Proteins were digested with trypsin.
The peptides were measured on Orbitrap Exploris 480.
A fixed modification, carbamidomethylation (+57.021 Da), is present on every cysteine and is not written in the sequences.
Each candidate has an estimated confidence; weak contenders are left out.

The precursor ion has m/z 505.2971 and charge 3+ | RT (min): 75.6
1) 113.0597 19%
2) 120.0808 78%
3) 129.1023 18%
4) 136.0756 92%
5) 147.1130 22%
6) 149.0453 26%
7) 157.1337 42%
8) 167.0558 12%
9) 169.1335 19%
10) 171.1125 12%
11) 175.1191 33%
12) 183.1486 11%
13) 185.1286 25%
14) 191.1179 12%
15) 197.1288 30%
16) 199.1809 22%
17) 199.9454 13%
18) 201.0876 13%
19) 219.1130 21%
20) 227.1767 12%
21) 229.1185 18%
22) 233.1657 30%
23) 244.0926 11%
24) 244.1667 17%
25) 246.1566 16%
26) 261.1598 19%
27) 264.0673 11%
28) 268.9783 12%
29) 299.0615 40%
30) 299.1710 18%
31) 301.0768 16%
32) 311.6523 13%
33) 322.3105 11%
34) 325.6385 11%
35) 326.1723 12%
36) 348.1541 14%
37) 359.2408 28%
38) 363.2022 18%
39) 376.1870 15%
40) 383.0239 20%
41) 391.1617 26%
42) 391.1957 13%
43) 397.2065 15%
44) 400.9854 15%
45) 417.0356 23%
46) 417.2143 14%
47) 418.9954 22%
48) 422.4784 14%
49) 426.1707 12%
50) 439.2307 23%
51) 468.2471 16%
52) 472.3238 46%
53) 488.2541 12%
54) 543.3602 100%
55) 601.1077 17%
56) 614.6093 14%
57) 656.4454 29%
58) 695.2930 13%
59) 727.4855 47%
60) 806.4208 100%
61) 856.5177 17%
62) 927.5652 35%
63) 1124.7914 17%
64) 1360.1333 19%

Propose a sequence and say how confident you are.
- LGGYPVAEALAIIAR [0.99]

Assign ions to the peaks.
136.0756 = Imm-Y; 171.1125 = b2; 175.1191 = y1; 246.1566 = y2; 359.2408 = y3; 363.2022 = a4; 391.1957 = b4; 397.2065 = int(PVAE); 417.2143 = int(GYPV); 468.2471 = int(PVAEA); 472.3238 = y4; 488.2541 = b5; 543.3602 = y5; 656.4454 = y6; 727.4855 = y7; 856.5177 = y8; 927.5652 = y9

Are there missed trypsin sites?
No missed cleavages.

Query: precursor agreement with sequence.
The computed m/z is 505.2961; the error is therefore +2.0 ppm.

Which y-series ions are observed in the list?
y1, y2, y3, y4, y5, y6, y7, y8 and y9.

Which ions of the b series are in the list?
b2, b4 and b5.